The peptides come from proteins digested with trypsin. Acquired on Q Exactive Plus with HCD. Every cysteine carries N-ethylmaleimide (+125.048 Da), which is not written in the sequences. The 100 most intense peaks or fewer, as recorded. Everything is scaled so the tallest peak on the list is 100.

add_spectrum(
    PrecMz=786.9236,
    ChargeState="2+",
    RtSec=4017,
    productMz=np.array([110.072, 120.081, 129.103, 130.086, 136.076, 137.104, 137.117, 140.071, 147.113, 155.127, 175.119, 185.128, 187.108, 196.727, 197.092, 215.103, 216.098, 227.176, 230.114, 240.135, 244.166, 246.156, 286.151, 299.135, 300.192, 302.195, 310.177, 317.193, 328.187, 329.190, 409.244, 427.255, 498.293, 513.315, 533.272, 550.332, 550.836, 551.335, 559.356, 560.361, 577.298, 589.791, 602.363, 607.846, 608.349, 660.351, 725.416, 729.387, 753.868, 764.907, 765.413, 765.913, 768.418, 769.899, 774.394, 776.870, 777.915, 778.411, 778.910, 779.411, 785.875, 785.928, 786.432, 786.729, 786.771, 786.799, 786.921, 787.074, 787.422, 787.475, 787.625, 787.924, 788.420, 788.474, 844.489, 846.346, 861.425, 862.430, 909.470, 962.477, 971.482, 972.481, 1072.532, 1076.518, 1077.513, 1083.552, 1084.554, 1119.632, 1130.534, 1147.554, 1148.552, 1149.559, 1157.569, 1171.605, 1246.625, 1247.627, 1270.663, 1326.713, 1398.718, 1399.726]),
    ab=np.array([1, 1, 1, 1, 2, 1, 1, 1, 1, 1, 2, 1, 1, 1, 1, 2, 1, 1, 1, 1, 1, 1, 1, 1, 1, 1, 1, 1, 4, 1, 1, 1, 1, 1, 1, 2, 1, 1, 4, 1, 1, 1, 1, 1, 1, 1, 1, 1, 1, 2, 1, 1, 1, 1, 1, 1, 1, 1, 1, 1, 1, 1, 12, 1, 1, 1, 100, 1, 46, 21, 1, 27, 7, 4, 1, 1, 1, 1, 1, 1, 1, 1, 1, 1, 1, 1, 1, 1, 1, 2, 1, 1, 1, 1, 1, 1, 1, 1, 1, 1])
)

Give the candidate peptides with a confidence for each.
TQEDRVIETVVQR
Est. probability: 99%
Runners-up: none close

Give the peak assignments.
175.119: y1
230.114: b2
286.151: y2-NH3
300.192: TVV internal
550.332: y9^2
550.836: y9^2 M+1
551.335: y9^2 M+2
577.298: b10-H2O^2
602.363: y5
607.846: y10^2
608.349: y10^2 M+1
777.915: precursor-H2O^2
778.411: precursor-NH3^2
778.910: precursor-NH3^2 M+1
779.411: precursor-NH3^2 M+2
786.921: precursor^2
787.422: precursor^2 M+1
787.924: precursor^2 M+2
788.420: precursor^2 M+3
844.489: y7
971.482: b8
972.481: b8 M+1
1072.532: b9
1171.605: b10
1270.663: b11
1326.713: y11-NH3
1398.718: b12
1399.726: b12 M+1

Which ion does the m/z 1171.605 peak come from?
It is b10 at m/z 1171.605: the first 10 residues (TQEDRVIETV), charge 1+.

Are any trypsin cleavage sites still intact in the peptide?
After R5; 1 in total.

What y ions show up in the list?
y1, y5, y7, y9 and y10.

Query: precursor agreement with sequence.
Taking 786.9206 as the calculated m/z, the error equals +3.8 ppm.